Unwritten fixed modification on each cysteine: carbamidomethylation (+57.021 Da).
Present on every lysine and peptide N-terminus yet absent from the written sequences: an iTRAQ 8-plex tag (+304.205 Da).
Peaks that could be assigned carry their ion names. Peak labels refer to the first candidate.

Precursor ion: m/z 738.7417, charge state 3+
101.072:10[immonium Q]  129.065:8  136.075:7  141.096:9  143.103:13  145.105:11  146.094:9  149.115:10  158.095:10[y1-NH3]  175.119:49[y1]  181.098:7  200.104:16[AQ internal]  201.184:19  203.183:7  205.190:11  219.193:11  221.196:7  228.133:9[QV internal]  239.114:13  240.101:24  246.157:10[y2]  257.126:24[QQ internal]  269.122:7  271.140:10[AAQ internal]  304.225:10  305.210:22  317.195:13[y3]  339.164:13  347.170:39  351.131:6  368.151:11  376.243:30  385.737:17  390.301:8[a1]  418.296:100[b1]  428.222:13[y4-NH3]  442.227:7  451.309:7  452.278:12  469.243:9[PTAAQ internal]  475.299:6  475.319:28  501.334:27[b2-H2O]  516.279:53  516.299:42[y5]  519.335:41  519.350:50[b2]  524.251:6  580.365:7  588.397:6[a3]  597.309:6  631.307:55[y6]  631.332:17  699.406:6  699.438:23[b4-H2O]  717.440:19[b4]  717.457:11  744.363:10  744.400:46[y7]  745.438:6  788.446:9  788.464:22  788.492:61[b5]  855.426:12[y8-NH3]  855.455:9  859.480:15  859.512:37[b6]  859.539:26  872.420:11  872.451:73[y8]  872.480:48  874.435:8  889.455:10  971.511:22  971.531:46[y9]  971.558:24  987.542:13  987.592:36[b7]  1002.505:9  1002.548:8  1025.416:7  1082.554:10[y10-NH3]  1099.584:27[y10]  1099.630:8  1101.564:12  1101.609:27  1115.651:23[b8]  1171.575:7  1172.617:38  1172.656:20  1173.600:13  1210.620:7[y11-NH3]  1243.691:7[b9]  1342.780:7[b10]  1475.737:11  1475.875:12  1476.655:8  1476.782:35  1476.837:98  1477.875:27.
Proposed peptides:
* ITPTAAQQQVQLDAQAAR (0.99)
Molecular formula: C87[13C]7H160N29[15N]O31 | Calculated monoisotopic mass: 2213.2071 Da | Intensity explained: 45% | Cleavages seen: 15 of 17 | Source protein: Toll interacting protein (TOLLIP, A0ABI7W756) | Position in protein: 24-41

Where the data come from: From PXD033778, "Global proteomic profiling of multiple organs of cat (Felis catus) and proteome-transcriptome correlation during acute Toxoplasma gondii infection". Biological source: Felis catus. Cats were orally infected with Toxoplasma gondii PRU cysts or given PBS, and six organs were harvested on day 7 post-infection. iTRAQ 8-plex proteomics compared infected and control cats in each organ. Recorded for this sample: time: 7 days post-infection. The digestion used trypsin. MS used: TripleTOF 5600.